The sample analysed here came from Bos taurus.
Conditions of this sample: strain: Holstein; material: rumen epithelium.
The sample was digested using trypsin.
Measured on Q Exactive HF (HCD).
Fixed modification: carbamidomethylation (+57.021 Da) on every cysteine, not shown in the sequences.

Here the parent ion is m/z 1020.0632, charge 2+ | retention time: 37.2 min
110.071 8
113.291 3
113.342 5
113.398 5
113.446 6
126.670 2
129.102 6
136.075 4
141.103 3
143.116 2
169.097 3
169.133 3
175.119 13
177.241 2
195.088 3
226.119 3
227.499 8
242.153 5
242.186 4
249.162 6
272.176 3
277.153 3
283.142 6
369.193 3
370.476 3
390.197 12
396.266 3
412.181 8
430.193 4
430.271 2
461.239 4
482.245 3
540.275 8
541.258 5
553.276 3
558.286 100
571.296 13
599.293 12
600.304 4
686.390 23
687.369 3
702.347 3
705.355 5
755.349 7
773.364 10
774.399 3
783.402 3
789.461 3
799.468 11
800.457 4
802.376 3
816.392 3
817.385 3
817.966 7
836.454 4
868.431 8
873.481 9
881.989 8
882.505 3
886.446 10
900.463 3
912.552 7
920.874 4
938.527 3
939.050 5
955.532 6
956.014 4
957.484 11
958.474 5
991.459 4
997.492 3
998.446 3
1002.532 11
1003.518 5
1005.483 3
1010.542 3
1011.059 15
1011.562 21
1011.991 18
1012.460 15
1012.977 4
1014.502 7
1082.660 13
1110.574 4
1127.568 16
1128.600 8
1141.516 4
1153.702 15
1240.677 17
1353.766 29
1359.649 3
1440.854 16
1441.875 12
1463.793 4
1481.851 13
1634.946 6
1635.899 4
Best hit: YLQGHSSIAGLLLKPANEK - 99%
PTMs: none; Formula: C92H151N25O27; Share of listed intensity explained: 67%; Bonds covered: 16 of 18; Measured neutral mass: 2038.112 Da
Peak labels: 390.197 (y3), 461.239 (y4), 558.286 (y5), 686.390 (y6), 799.468 (y7), 912.552 (y8), 1082.660 (y10), 1153.702 (y11), 1440.854 (y14), 789.461 (y15²⁺), 1634.946 (y16), 817.966 (y16²⁺), 881.989 (y17²⁺), 938.527 (y18²⁺), 277.153 (b2), 599.293 (b5), 773.364 (b7), 886.446 (b8), 957.484 (b9), 1014.502 (b10), 1127.568 (b11), 1240.677 (b12), 1353.766 (b13), 1481.851 (b14), 882.505 (b17²⁺), 129.102 (y1-H2O), 540.275 (y5-H2O), 541.258 (y5-NH3), 755.349 (b7-H2O), 868.431 (b8-H2O), 997.492 (b10-NH3), 1110.574 (b11-NH3), 873.481 (b17-H2O²⁺), 249.162 (a2), 571.296 (a5), 1011.059 (precursor-H2O²⁺), 1011.562 (precursor-NH3²⁺), 141.103 (internal PA-CO), 169.097 (internal PA), 195.088 (internal GH), 242.186 (internal LK), 283.142 (internal PAN), 412.181 (internal PANE), 110.071 (imm. H), 136.075 (imm. Y)